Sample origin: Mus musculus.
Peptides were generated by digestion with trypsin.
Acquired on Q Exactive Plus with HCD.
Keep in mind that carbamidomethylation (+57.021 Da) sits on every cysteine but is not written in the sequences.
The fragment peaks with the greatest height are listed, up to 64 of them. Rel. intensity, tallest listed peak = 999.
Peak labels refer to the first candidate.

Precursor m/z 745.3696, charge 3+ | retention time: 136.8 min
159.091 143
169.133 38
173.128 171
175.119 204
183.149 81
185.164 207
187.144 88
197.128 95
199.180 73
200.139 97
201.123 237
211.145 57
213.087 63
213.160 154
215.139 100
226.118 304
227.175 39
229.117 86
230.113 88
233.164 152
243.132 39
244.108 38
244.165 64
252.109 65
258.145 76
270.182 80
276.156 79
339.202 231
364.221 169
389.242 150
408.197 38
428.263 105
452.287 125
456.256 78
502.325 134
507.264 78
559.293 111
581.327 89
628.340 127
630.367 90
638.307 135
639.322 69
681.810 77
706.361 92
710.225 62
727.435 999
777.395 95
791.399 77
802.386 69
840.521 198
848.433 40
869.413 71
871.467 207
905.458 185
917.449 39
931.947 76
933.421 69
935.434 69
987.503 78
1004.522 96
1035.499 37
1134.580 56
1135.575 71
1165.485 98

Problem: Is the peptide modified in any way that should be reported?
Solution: No, nothing to report.

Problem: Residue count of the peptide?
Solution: 20 residues.

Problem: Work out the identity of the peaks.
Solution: 276.156 is y2 +EK, 389.242 is y3 +L, 502.325 is y4 +I, 727.435 is y6 +PQ, 364.221 is y6 2+, 840.521 is y7 +L, 213.160 is b2 +VL, 270.182 is b3 +G, 456.256 is b4 +W, 935.434 is b9, 1165.485 is b11 +DD, 258.145 is y2-H2O, 639.322 is b7-H2O, 802.386 is b8-H2O, 185.164 is a2, 428.263 is a4, 339.202 is internal QLP, 452.287 is internal LPQI, 581.327 is internal PQILE, 159.091 is Imm-W

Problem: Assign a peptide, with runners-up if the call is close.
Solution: VLGWGGSYDDDTQLPQILEK [confident]

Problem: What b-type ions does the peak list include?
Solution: b2, b3, b4, b9 and b11.

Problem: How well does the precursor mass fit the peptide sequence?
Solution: The calculated m/z equals 745.3707; accordingly, the error equals -1.5 ppm.

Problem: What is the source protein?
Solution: Diacylglycerol kinase eta (Dgkh, D3YXJ0), residues 423 to 442.